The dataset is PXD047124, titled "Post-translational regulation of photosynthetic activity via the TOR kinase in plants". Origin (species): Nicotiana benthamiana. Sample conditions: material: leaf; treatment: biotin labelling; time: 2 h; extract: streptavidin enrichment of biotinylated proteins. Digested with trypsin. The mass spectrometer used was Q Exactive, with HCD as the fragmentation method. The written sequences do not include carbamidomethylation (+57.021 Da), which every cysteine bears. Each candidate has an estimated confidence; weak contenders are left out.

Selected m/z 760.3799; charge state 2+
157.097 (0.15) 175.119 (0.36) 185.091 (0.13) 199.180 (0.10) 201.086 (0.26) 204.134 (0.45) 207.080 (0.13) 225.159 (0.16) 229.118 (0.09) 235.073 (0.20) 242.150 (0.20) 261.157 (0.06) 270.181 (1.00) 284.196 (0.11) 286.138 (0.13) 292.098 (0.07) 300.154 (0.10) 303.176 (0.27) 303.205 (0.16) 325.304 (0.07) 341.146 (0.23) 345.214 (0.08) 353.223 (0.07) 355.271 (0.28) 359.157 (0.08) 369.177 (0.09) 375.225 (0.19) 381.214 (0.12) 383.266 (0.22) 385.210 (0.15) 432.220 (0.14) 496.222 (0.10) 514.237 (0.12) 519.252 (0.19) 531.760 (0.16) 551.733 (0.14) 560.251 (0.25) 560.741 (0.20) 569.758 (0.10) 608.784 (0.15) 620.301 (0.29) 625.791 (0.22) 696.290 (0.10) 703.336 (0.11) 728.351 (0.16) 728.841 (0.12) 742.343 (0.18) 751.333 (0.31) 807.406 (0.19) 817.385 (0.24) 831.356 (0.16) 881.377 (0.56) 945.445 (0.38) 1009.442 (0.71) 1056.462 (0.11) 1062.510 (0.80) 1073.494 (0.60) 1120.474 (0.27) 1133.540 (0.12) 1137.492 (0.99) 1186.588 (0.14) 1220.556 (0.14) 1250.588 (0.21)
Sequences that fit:
* VGLIQQNM[Oxidation]TSEQR | 99%
Molecular formula: C61H106N20O23S; Calculated monoisotopic mass: 1518.7460 Da; Error: -0.5 ppm; Explained intensity: 57%; Cleavages seen: 10 of 12; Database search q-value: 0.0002; Precursor neutral mass: 1518.745 Da; Stretches of unproven order: V1-G2, N7-M8
Peak assignments: 157.097 = b2; 175.119 = y1; 242.150 = internal IQ; 270.181 = b3; 284.196 = internal GLI; 303.176 = y2; 355.271 = a4; 383.266 = b4; 432.220 = y3; 496.222 = y8-H2O++; 519.252 = y4; 560.251 = y9-H2O++; 560.741 = y9-NH3++; 620.301 = y5; 625.791 = y10++; 703.336 = y6-CH4SO; 817.385 = y7-CH4SO; 881.377 = y7; 945.445 = y8-CH4SO; 1009.442 = y8; 1073.494 = y9-CH4SO; 1120.474 = y9-NH3; 1137.492 = y9; 1186.588 = y10-CH4SO; 1250.588 = y10